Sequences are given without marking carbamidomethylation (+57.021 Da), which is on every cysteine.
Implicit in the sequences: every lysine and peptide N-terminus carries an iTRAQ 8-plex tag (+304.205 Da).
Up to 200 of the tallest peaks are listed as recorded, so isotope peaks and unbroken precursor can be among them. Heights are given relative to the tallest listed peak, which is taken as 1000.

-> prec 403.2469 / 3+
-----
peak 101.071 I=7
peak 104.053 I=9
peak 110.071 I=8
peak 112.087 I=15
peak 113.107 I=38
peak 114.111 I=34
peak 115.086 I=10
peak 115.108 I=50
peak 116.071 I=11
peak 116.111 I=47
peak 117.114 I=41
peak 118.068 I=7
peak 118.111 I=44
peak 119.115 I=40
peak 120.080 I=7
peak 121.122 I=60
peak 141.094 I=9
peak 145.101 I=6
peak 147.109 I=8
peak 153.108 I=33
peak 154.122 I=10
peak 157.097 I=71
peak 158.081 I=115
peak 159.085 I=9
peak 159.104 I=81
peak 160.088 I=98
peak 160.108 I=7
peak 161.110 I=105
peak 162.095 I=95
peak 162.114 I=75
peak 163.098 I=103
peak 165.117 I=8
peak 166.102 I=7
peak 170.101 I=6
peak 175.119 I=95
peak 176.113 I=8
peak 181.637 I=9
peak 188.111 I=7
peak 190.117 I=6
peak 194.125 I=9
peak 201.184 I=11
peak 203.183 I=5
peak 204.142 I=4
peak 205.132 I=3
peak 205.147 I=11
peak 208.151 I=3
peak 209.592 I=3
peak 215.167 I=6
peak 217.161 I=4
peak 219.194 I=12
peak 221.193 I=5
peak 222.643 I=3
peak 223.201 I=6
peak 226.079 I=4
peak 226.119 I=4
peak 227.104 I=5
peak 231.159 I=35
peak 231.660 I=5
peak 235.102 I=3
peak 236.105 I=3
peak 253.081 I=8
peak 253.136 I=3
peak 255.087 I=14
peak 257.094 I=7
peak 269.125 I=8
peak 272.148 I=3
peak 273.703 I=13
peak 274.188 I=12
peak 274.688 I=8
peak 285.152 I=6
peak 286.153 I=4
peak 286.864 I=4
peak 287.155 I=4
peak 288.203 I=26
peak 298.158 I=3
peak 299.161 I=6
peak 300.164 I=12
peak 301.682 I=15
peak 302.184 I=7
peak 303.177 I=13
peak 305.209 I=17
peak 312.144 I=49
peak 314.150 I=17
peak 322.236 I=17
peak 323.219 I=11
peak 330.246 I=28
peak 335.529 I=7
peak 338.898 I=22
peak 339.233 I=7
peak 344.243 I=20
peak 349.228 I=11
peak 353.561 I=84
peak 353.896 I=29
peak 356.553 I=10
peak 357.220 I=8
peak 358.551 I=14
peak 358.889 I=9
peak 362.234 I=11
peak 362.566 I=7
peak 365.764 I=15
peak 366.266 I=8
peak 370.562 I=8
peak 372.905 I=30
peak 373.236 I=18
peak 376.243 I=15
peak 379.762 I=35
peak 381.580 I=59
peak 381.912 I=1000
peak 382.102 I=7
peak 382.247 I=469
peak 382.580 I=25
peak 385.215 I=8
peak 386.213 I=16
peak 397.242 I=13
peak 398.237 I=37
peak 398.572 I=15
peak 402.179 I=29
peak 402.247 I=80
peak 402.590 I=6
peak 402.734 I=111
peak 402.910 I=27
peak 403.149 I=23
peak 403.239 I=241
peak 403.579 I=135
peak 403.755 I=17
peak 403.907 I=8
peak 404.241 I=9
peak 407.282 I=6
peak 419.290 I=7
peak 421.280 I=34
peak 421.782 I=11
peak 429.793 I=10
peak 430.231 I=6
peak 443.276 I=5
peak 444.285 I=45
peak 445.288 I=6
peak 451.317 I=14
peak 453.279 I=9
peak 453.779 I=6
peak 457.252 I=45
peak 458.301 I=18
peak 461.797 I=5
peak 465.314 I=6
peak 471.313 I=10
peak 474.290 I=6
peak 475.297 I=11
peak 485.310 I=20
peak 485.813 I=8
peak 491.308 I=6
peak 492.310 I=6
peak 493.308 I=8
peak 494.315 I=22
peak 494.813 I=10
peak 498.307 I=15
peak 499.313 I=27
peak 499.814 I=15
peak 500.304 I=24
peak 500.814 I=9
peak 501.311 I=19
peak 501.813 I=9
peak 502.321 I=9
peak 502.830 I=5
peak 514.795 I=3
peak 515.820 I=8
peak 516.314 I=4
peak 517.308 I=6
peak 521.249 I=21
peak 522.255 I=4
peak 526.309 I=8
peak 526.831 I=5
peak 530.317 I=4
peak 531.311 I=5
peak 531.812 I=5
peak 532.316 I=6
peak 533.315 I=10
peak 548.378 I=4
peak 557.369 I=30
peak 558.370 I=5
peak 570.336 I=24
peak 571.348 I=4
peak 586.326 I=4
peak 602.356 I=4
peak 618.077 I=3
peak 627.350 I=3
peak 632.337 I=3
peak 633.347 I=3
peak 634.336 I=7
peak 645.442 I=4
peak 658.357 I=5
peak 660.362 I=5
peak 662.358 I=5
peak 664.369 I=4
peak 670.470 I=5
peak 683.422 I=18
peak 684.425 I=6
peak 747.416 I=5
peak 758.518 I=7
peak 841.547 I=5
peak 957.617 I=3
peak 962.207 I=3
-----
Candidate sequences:
  RLLAM[Oxidation]QR (90%)
Modifications: oxidation on M5
Monoisotopic mass: 1206.7174 Da
Error: +1.2 ppm
Cleavages seen: 6 of 6
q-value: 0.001
Protein match: Myosin 29 (C6JVY2)
Measured neutral mass: 1206.719 Da
Residues whose order the peaks leave open: none
Annotation: y1 175.119, y2 303.177, y4 521.249, y5 634.336, y6 747.416, b1^2+ 231.159, b3^2+ 344.243, b4 758.518, b4^2+ 379.762, b5^2+ 453.279, b6^2+ 517.308, y3-CH4SO 386.213, y4-CH4SO 457.252, y5-CH4SO 570.336, y6-CH4SO 683.422, b2-NH3 557.369, parent-CH4SO^3+ 381.912, parent-H2O^3+ 397.242, imm(Q) 101.071, imm(M) 104.053, imm(R-NH3) 112.087, reporter ion 113.107, reporter ion 114.111, reporter ion 115.108, reporter ion 116.111, reporter ion 117.114, reporter ion 118.111, reporter ion 119.115, reporter ion 121.122, b1^2+ isotope 231.660, parent-CH4SO^3+ isotope 382.247, parent-CH4SO^3+ 2nd isotope 382.580, b5^2+ isotope 453.779, y4 isotope 522.255, b2-NH3 isotope 558.370, y6-CH4SO isotope 684.425

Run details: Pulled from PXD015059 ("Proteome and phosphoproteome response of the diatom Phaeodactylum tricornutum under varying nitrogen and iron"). Organism(s): Phaeodactylum tricornutum. Sample details: material: cells. The sample was digested using trypsin. Acquisition instrument: LTQ Orbitrap Velos.